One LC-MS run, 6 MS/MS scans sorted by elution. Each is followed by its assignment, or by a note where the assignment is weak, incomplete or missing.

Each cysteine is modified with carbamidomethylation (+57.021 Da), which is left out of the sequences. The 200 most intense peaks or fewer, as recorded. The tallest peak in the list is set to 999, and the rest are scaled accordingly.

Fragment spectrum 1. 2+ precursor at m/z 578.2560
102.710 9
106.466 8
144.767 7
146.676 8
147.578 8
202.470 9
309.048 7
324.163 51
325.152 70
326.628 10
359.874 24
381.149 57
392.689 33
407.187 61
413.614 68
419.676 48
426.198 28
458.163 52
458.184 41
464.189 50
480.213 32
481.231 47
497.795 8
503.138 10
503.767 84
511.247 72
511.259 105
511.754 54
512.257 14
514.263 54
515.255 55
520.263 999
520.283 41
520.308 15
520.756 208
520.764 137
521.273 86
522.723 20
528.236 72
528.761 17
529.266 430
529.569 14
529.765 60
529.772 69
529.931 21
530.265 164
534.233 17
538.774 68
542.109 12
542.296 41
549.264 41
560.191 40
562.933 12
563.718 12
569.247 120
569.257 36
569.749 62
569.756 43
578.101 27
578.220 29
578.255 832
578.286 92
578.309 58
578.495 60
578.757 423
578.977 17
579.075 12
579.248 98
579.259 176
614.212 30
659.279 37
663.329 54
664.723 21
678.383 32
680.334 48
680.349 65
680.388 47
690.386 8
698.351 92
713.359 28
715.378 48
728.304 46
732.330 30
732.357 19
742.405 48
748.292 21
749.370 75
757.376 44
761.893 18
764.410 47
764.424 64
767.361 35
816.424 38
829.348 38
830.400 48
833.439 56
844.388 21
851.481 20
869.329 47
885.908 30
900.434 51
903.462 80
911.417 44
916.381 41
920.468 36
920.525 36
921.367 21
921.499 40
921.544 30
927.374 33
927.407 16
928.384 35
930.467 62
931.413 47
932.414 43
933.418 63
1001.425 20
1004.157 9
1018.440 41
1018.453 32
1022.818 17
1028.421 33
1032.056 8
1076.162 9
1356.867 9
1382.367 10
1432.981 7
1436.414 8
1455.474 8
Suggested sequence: HSSSVSLSS[+79.9663]GK 40%; else HSSSVSLS[+79.9663]SGK 35%; else HSS[+79.9663]SVSLSSGK 15%
Ion assignments for the first candidate:
| m/z | ion |
|---|---|
| 381.149 | b4-H2O |
| 458.163 | y4 |
| 480.213 | b5-H2O |
| 529.266 | parent-H3PO4²⁺ |
| 529.765 | parent-H3PO4²⁺ 13C |
| 529.772 | parent-H3PO4²⁺ 13C |
| 569.247 | parent-H2O²⁺ |
| 569.749 | parent-H2O²⁺ 13C |
| 578.255 | parent²⁺ |
| 680.334 | b7-H2O |
| 698.351 | b7 |
| 767.361 | b8-H2O |
| 833.439 | y9-H3PO4 |
| 844.388 | y8 |
| 911.417 | b10-H3PO4 |
| 920.468 | y10-H3PO4 |
| 931.413 | y9 |
| 932.414 | y9 13C |
| 1001.425 | y10-NH3 |
| 1018.440 | y10 |

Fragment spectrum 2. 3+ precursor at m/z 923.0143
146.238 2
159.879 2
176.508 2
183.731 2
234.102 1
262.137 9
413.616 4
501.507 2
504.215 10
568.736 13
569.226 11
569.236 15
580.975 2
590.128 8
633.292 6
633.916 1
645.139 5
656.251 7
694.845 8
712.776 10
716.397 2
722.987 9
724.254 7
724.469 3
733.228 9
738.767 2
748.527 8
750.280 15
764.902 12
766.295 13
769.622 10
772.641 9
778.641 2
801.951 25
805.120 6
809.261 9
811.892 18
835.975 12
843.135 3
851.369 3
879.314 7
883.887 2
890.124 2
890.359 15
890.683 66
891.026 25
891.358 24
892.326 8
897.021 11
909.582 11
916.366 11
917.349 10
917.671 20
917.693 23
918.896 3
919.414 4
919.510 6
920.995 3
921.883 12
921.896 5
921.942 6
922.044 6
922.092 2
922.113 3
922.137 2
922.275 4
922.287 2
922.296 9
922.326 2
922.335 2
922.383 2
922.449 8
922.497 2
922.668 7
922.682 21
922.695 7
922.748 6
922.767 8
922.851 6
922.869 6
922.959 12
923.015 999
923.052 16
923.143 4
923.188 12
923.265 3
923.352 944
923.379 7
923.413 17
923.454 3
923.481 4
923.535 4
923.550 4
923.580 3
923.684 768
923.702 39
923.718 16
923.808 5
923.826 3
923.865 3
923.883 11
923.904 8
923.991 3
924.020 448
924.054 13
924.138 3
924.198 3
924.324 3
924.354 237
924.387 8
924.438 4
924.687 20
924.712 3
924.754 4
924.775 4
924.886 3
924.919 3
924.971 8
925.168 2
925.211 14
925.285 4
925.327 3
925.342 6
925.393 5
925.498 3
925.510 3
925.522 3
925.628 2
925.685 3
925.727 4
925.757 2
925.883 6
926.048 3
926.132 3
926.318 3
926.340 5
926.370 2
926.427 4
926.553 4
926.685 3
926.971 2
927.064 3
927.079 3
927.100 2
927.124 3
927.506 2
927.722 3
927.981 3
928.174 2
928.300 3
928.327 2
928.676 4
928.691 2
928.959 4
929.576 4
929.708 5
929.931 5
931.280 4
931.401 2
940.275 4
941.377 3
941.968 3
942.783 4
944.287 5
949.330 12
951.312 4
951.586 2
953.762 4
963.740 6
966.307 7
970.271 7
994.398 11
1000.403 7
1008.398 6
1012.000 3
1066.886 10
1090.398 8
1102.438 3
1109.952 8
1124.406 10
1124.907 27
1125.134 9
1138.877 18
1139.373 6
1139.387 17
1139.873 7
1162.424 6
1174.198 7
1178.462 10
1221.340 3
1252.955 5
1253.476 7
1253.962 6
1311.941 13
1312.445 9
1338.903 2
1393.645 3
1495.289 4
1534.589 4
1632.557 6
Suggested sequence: YVTKPNS[+79.9663]DDEDDGDEKEDDEEDK 40%; else Y[+79.9663]VTKPNSDDEDDGDEKEDDEEDK 30%; else YVT[+79.9663]KPNSDDEDDGDEKEDDEEDK 20%
Ion assignments for the first candidate:
| m/z | ion |
|---|---|
| 262.137 | y2 |
| 504.215 | y8²⁺ |
| 568.736 | y9²⁺ |
| 569.236 | y9²⁺ 13C |
| 750.280 | y6 |
| 801.951 | y20³⁺ |
| 879.314 | y7 |
| 890.359 | parent-H3PO4³⁺ |
| 917.349 | parent-NH3³⁺ |
| 923.015 | parent³⁺ |
| 949.330 | y16²⁺ |
| 1066.886 | b18²⁺ |
| 1124.406 | b19²⁺ |
| 1252.955 | y21²⁺ |
| 1253.476 | y22-H3PO4²⁺ |

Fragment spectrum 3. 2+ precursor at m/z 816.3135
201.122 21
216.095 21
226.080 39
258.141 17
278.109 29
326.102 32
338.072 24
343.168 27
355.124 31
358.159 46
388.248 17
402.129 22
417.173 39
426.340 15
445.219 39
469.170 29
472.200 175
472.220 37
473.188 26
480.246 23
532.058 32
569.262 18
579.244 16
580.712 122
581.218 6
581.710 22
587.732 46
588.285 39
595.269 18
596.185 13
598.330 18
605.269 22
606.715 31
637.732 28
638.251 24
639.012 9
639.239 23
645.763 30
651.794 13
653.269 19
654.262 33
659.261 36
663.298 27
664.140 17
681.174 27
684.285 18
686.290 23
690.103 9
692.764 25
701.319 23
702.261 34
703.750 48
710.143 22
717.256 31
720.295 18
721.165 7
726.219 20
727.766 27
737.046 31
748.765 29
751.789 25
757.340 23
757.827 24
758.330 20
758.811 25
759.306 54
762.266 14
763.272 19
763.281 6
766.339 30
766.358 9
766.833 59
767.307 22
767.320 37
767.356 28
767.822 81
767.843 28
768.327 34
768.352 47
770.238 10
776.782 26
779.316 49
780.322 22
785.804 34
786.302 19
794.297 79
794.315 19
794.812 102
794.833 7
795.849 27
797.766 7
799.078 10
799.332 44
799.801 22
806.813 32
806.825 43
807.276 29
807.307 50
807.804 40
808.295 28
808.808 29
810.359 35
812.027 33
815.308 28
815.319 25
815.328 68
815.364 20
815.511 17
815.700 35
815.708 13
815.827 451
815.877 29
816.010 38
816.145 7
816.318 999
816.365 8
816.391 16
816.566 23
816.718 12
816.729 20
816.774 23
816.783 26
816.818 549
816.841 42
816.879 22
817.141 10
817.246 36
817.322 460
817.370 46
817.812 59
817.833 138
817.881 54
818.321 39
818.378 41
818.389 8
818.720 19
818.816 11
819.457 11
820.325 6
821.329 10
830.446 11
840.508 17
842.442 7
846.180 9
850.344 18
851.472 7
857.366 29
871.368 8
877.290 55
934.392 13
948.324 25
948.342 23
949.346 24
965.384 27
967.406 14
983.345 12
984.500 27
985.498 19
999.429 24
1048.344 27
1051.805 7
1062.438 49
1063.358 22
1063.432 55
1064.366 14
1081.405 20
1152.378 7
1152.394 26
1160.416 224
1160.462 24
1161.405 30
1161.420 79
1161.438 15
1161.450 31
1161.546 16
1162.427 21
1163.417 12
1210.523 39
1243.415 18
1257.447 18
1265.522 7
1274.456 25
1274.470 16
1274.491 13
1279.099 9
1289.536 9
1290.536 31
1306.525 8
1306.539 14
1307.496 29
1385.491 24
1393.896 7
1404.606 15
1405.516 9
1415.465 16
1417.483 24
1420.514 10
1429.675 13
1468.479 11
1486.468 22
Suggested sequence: VEENPDADS[+79.9663]DFDAK 99%
Formula: C64H95N16O32P
Ion assignments:
| m/z | ion |
|---|---|
| 201.122 | a2 |
| 358.159 | b3 |
| 472.200 | b4 |
| 480.246 | y4 |
| 569.262 | b5 |
| 580.712 | y10²⁺ |
| 581.218 | y10²⁺ 13C |
| 595.269 | y5 |
| 637.732 | y11²⁺ |
| 653.269 | y12-H3PO4²⁺ |
| 681.174 | PDADS[+79.9663]D internal |
| 684.285 | b6 |
| 702.261 | y12²⁺ |
| 762.266 | y6 |
| 767.320 | parent-H3PO4²⁺ |
| 779.316 | y7-H3PO4 |
| 780.322 | y7-H3PO4 13C |
| 807.307 | parent-H2O²⁺ |
| 807.804 | parent-H2O²⁺ 13C |
| 850.344 | y8-H3PO4 |
| 877.290 | y7 |
| 948.342 | y8 |
| 949.346 | y8 13C |
| 965.384 | y9-H3PO4 |
| 1062.438 | y10-H3PO4 |
| 1063.358 | y9 |
| 1063.432 | y10-H3PO4 13C |
| 1064.366 | y9 13C |
| 1152.394 | b10 |
| 1160.416 | y10 |
| 1161.420 | y10 13C |
| 1257.447 | y11-NH3 |
| 1274.456 | y11 |
| 1385.491 | y12-H2O |
| 1468.479 | b13-NH3 |

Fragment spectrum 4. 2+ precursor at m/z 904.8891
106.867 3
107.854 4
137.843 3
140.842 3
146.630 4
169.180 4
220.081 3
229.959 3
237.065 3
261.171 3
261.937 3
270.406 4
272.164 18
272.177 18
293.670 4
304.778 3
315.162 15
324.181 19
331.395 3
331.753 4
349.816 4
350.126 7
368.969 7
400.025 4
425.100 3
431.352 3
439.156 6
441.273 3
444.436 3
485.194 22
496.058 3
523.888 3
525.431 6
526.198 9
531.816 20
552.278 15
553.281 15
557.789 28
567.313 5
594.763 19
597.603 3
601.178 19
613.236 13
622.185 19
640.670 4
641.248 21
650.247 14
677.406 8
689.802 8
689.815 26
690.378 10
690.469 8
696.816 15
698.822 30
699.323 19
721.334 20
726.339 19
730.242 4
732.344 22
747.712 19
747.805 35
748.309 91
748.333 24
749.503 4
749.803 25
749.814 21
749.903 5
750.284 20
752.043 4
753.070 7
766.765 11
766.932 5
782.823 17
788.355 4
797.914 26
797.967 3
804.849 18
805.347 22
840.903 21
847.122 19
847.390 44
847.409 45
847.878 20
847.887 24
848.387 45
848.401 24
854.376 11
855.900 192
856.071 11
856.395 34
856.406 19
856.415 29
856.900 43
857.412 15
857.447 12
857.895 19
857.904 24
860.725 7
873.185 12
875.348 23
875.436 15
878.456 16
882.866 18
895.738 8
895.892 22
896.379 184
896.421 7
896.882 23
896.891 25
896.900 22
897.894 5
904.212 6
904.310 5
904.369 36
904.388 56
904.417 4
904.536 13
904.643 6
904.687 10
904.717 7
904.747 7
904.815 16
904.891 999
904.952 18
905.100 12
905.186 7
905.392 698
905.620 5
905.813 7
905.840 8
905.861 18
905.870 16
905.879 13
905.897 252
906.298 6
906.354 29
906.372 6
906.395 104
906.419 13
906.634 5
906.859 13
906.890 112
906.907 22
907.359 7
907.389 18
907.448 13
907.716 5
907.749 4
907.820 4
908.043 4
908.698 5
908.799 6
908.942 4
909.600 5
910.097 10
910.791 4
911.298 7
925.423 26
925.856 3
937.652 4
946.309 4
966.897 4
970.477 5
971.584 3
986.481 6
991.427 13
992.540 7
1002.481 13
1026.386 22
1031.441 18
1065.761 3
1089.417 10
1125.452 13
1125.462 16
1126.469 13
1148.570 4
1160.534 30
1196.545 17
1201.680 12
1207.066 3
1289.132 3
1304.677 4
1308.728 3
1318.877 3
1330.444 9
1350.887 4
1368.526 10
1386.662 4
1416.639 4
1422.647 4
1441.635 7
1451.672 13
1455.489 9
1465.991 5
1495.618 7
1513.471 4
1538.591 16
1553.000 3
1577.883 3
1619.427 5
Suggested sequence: NSLPAS[+79.9663]PAHQLSSS[+79.9663]PR 70%; else NSLPAS[+79.9663]PAHQLSS[+79.9663]SPR 15%
Ion assignments for the first candidate:
| m/z | ion |
|---|---|
| 272.164 | y2 |
| 315.162 | b3 |
| 526.198 | y4 |
| 552.278 | b6-H3PO4 |
| 613.236 | y5 |
| 650.247 | b6 |
| 698.822 | y13-H3PO4²⁺ |
| 699.323 | y13-H3PO4²⁺ 13C |
| 747.805 | y13²⁺ |
| 847.878 | y15²⁺ |
| 854.376 | y7 |
| 855.900 | parent-H3PO4²⁺ |
| 856.395 | parent-H3PO4²⁺ 13C |
| 856.406 | parent-H3PO4²⁺ 13C |
| 856.900 | parent-H3PO4²⁺ 13C2 |
| 895.892 | parent-H2O²⁺ |
| 896.379 | parent-NH3²⁺ |
| 896.882 | parent-NH3²⁺ 13C |
| 991.427 | y8 |
| 1196.545 | b11 |

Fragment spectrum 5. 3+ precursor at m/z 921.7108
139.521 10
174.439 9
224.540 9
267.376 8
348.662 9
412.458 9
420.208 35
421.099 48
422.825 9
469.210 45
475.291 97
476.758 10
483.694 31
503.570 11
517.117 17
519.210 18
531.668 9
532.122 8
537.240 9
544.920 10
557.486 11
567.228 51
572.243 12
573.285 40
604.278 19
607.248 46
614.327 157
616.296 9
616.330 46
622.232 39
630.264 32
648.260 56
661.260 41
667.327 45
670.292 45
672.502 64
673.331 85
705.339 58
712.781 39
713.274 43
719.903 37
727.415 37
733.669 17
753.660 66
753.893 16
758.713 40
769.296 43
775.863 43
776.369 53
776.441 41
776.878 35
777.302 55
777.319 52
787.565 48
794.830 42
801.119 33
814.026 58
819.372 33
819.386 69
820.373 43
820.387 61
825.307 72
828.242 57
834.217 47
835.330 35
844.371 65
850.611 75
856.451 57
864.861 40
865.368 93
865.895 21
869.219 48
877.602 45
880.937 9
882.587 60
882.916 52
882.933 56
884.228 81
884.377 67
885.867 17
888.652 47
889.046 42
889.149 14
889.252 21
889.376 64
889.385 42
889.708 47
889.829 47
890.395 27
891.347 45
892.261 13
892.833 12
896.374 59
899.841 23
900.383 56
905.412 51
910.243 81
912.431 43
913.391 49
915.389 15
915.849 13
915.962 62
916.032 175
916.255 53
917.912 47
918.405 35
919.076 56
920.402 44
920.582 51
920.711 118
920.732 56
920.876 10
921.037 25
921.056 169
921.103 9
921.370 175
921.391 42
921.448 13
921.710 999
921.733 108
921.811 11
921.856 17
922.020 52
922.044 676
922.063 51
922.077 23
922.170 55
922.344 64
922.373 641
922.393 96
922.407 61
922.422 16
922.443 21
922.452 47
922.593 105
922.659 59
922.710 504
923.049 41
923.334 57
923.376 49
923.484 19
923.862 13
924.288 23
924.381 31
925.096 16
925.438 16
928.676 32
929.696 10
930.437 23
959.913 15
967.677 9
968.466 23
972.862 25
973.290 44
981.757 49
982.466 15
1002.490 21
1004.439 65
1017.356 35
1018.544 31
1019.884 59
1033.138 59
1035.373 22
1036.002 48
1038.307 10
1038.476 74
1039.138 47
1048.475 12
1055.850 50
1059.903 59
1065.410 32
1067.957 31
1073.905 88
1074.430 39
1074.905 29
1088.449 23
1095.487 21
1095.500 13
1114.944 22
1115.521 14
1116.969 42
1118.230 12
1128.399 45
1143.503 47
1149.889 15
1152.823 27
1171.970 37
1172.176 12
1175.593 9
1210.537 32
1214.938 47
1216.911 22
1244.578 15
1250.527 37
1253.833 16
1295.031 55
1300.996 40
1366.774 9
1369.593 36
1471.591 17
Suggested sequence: RKLSSS[+79.9663]S[+79.9663]EPYEEDEFNDDQSIK 20%; else RKLSS[+79.9663]SS[+79.9663]EPYEEDEFNDDQSIK 20%; else RKLS[+79.9663]SSS[+79.9663]EPYEEDEFNDDQSIK 15%; else RKLSS[+79.9663]S[+79.9663]SEPYEEDEFNDDQSIK 5%; else anything else 40%
Ion assignments for the first candidate:
| m/z | ion |
|---|---|
| 469.210 | b8-H3PO4²⁺ |
| 475.291 | y4 |
| 573.285 | y5-NH3 |
| 648.260 | b10²⁺ |
| 670.292 | y11²⁺ |
| 705.339 | y6 |
| 712.781 | b11²⁺ |
| 777.302 | b12²⁺ |
| 819.386 | y7 |
| 820.387 | y7 13C |
| 864.861 | y14²⁺ |
| 889.046 | parent-H3PO4³⁺ |
| 889.376 | parent-H3PO4³⁺ 13C |
| 889.708 | parent-H3PO4³⁺ 13C2 |
| 916.032 | parent-NH3³⁺ |
| 921.710 | parent³⁺ |
| 972.862 | b15²⁺ |
| 1095.500 | y9 |
| 1210.537 | y10 |
| 1295.031 | y21-H2O²⁺ |

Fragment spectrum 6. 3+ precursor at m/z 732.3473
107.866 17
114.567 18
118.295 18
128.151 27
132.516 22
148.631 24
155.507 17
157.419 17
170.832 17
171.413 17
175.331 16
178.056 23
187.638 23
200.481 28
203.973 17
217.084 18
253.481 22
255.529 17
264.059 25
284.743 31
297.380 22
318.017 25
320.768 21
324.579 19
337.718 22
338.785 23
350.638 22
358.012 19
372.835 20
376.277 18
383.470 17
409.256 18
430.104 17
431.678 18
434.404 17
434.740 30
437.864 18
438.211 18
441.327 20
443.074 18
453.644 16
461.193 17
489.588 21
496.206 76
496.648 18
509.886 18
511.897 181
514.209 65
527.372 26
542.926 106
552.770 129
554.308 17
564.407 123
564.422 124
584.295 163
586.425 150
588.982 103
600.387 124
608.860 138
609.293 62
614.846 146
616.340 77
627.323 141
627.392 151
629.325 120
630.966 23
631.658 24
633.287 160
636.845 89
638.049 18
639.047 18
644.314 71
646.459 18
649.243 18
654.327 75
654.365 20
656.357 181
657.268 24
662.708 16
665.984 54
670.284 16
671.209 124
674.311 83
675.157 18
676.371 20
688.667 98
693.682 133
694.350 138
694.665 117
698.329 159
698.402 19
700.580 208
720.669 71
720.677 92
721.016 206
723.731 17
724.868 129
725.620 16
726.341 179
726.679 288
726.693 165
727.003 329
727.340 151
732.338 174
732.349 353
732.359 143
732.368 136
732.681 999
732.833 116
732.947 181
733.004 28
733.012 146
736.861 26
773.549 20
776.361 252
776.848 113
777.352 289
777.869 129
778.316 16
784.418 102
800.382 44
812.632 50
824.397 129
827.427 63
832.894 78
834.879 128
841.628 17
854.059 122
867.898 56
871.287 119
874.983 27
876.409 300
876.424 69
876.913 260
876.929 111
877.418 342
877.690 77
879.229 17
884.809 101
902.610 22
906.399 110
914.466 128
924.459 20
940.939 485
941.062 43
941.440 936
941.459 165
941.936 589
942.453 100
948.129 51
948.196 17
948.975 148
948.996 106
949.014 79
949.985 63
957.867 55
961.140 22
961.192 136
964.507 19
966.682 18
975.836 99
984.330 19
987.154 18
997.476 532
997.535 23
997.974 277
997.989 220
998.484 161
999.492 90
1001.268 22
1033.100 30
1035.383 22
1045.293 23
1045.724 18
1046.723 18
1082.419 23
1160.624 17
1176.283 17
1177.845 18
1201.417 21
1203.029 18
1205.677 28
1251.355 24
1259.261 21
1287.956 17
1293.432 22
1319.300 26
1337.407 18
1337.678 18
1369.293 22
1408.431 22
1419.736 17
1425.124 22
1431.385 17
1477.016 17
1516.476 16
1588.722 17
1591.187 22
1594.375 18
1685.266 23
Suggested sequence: NSLESIS[+79.9663]SIDRELSPEGPGK 35%; else NSLESISS[+79.9663]IDRELSPEGPGK 30%; else NSLESISSIDRELS[+79.9663]PEGPGK 25%
Ion assignments for the first candidate:
| m/z | ion |
|---|---|
| 514.209 | b5-NH3 |
| 584.295 | y6 |
| 644.314 | b6 |
| 726.341 | parent-H2O³⁺ |
| 726.679 | parent-NH3³⁺ |
| 732.338 | parent³⁺ |
| 776.361 | y14²⁺ |
| 784.418 | y8 |
| 800.382 | b8-H3PO4 |
| 824.397 | y15-NH3²⁺ |
| 827.427 | y16-H3PO4²⁺ |
| 832.894 | y15²⁺ |
| 867.898 | y16-NH3²⁺ |
| 876.409 | y16²⁺ |
| 876.913 | y16²⁺ 13C |
| 877.418 | y16²⁺ 13C2 |
| 940.939 | y17²⁺ |
| 941.440 | y17²⁺ 13C |
| 941.936 | y17²⁺ 13C2 |
| 997.476 | y18²⁺ |
| 997.974 | y18²⁺ 13C |
| 998.484 | y18²⁺ 13C2 |

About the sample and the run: Organism: Homo sapiens. Experimental condition: strain: HEK293T; material: cell lysate; extract: TiO2 phosphopeptide enrichment. Protease for the digest: trypsin.